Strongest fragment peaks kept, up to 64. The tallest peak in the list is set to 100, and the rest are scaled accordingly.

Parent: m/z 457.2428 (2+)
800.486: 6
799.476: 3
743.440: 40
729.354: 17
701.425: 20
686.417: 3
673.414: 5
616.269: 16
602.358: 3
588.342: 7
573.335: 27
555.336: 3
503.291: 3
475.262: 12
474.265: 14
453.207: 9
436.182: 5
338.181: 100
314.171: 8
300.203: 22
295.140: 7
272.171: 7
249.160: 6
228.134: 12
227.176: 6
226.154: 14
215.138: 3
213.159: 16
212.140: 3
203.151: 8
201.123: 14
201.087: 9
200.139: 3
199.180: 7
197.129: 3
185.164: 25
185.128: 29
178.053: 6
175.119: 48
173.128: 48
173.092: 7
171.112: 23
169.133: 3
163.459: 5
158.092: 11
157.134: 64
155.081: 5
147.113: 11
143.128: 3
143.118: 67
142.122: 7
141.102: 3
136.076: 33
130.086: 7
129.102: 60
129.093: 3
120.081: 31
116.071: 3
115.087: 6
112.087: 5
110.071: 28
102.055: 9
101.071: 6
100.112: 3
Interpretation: AILYN[Deamidated]YR, probability 99%
Mods: deamidation on N5
Molecular formula: C43H64N10O12
Precursor mass error: +0.6 ppm
Matched intensity: 34%
Bond coverage: 5 of 6
Ions assigned:
  175.119 y1
  338.181 y2
  453.207 y3
  616.269 y4
  729.354 y5
  185.128 b2
  158.092 y1-NH3
  436.182 y3-NH3
  157.134 a2
  112.087 Imm-R-NH3
  136.076 Imm-Y

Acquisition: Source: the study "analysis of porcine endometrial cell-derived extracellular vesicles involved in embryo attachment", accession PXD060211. Species sampled: Sus scrofa domesticus. Conditions of this sample: strain: primary endometrial cells; material: extracellular vesicles from cell culture medium; medium: DMEM without fetal bovine serum. Digestion of the proteins employed trypsin. The spectra were recorded on Q Exactive.